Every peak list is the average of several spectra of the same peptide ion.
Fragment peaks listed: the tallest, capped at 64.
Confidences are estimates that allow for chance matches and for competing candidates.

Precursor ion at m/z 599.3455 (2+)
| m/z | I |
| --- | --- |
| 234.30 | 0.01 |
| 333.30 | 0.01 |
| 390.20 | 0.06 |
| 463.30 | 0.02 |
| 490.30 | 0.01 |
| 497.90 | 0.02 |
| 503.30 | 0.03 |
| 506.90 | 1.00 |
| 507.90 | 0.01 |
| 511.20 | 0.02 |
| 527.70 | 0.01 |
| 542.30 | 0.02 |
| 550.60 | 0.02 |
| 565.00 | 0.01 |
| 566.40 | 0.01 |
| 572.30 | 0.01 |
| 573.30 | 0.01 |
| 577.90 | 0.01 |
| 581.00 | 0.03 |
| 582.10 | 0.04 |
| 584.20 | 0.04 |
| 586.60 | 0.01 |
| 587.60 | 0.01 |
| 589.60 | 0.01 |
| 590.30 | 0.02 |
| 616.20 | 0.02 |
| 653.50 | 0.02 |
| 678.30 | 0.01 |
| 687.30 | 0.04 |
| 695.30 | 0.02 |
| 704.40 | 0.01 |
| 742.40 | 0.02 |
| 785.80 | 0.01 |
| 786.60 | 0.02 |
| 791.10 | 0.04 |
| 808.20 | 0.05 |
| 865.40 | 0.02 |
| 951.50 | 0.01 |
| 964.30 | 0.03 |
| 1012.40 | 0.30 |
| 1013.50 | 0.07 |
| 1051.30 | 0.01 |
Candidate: NAPEVAILGVSK (firm, 99%)
Calculated monoisotopic mass: 1196.6765 Da; Share of listed intensity explained: 77%; Protein match: Dihydrolipoyllysine-residue acetyltransferase component of pyruvate dehydrogenase complex (aceF, P06959); Protein's organism: Escherichia coli; Order not fixed by the main ion series: N1-A2, P3-V5, S11-K12
Fragment matches: 390.20 is y4; 503.30 is y5; 506.90 is y10++; 511.20 is b5; 582.10 is b6; 590.30 is p-H2O++; 687.30 is y7; 808.20 is b8; 865.40 is b9; 964.30 is b10; 1012.40 is y10; 1013.50 is y10 isotope

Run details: The sample was sourced from Escherichia coli. Tandem mass spectra were obtained by CID. Expect fragment mass errors of up to 0.5 m/z.